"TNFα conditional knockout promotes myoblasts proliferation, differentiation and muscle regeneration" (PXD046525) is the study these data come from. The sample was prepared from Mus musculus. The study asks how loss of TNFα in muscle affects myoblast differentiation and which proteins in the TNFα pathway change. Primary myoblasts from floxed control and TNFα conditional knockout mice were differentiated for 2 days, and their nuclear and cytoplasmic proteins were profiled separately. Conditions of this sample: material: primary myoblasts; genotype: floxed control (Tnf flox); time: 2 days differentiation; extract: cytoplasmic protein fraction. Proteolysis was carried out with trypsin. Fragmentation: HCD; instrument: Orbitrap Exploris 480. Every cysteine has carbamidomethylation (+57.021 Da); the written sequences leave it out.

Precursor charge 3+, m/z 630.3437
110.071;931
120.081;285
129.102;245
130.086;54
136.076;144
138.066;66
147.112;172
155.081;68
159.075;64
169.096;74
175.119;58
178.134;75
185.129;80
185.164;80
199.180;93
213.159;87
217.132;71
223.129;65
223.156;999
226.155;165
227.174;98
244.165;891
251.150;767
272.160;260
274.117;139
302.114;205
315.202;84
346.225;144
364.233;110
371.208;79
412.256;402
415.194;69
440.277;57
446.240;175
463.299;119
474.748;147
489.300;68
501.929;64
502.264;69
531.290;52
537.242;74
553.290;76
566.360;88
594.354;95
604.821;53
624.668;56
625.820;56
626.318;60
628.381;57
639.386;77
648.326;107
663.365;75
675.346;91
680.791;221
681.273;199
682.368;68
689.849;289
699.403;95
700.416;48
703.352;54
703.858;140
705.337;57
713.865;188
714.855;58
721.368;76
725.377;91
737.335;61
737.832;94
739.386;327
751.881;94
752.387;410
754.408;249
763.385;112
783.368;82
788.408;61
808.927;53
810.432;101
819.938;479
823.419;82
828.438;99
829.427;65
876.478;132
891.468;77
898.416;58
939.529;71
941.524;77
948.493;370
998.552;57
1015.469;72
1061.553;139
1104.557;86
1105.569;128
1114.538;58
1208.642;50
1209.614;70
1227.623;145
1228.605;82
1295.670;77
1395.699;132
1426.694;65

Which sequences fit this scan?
{"HILVMSFIGHDQVPAPK": 0.99}

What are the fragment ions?
m/z 110.071: imm. H
m/z 120.081: imm. F
m/z 129.102: y1-H2O
m/z 130.086: y1-NH3
m/z 147.112: y1
m/z 169.096: int. PA
m/z 185.164: int. LV-CO
m/z 199.180: int. IL-CO
m/z 213.159: int. LV
m/z 223.156: a2
m/z 226.155: y2-H2O
m/z 227.174: int. IL
m/z 244.165: y2
m/z 251.150: b2
m/z 315.202: y3
m/z 346.225: b3-H2O
m/z 364.233: b3
m/z 412.256: y4
m/z 446.240: y8++
m/z 463.299: b4
m/z 474.748: y9++
m/z 531.290: y10++
m/z 594.354: b5
m/z 604.821: y11++
m/z 624.668: prec-NH3+++
m/z 625.820: b11++
m/z 626.318: b11++ iso1
m/z 639.386: y6
m/z 663.365: b6-H2O
m/z 689.849: b12++
m/z 705.337: y13-NH3++
m/z 713.865: y13++
m/z 739.386: b13++
m/z 754.408: y7
m/z 763.385: y14++
m/z 810.432: b7-H2O
m/z 819.938: y15++
m/z 823.419: b15++
m/z 828.438: b7
m/z 876.478: y16++
m/z 891.468: y8
m/z 941.524: b8
m/z 948.493: y9
m/z 998.552: b9
m/z 1061.553: y10
m/z 1208.642: y11
m/z 1295.670: y12
m/z 1426.694: y13